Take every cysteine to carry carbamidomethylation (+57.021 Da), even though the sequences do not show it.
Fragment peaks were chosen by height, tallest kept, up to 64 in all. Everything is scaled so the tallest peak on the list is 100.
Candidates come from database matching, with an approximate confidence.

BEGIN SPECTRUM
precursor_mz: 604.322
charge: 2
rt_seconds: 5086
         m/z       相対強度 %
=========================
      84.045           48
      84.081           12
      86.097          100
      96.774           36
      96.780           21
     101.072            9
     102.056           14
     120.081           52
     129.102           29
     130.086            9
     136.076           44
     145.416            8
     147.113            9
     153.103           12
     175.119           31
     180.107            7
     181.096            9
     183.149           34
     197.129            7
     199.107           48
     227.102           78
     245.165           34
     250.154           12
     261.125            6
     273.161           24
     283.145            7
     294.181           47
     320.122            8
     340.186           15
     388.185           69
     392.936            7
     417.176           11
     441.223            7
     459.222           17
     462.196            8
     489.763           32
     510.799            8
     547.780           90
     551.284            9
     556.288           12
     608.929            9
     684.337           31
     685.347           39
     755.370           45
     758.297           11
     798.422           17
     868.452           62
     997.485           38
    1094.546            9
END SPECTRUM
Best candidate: IPELGFQEFK
Estimated probability: 0.99
PTMs: none | Calculated mass: 1206.6285 Da | Intensity explained: 46% | Protein: N-acetyldiaminopimelate deacetylase (ykuR, O34916) | Neutral mass: 1206.629 Da | Order not shown by the fragments: P2-E3, G5-F6, Q7-E8
Ion assignments: 84.045 = imm E-H2O, 84.081 = imm K-NH3, 86.097 = imm L/I, 101.072 = imm Q, 102.056 = imm E, 120.081 = imm F, 129.102 = y1-H2O, 130.086 = y1-NH3, 147.113 = y1, 183.149 = a2, 294.181 = y2, 340.186 = b3, 462.196 = internal GFQE, 547.780 = y9^2, 551.284 = y4, 755.370 = y6, 868.452 = y7, 1094.546 = y9

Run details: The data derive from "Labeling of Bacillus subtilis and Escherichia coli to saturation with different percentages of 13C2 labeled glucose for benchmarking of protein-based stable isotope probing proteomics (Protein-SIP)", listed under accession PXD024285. The study's record names Escherichia coli and Bacillus subtilis subsp. subtilis 6051-HGW. Experimental condition: strain: ATCC 6051; material: cells; medium: Bacillus minimal medium with glucose; treatment: glucose-2-13C labeling; dose: 0% 13C2 glucose (natural abundance). Enzyme used for proteolysis: trypsin. How were the spectra acquired? On Q Exactive Plus, using HCD.